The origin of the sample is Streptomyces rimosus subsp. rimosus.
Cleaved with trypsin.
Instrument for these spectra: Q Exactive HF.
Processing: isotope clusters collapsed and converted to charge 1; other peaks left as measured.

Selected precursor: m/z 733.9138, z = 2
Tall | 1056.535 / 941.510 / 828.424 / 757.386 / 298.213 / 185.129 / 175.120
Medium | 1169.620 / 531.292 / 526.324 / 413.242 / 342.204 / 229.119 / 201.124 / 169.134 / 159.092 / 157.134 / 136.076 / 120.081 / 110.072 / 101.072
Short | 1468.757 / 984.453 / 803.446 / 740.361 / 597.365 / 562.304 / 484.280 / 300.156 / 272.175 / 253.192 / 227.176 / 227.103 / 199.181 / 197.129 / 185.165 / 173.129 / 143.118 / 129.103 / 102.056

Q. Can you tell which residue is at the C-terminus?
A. Arginine, written R.

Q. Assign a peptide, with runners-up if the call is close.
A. LALLDLAPELQDR, 99%

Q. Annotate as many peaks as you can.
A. 101.072 Imm-Q | 102.056 Imm-E | 157.134 a2+ | 175.120 y1+ | 185.129 b2+ | 199.181 int. LL-CO | 201.124 int. LD-CO | 227.103 int. PE | 227.176 int. LL | 229.119 int. LD | 298.213 b3+ | 300.156 int. DLA | 342.204 int. LLD | 413.242 int. ALLD | 526.324 b5+ | 531.292 y4+ | 740.361 y6-NH3+ | 757.386 y6+ | 828.424 y7+ | 941.510 y8+ | 1056.535 y9+ | 1169.620 y10+

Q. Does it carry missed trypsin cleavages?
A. No.

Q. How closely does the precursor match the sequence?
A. The calculated m/z comes out at 733.9143, for an error of -0.7 ppm.

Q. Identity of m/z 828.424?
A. Peak at m/z 828.424, assigned y7+: the last 7 residues (APELQDR), charge 1+.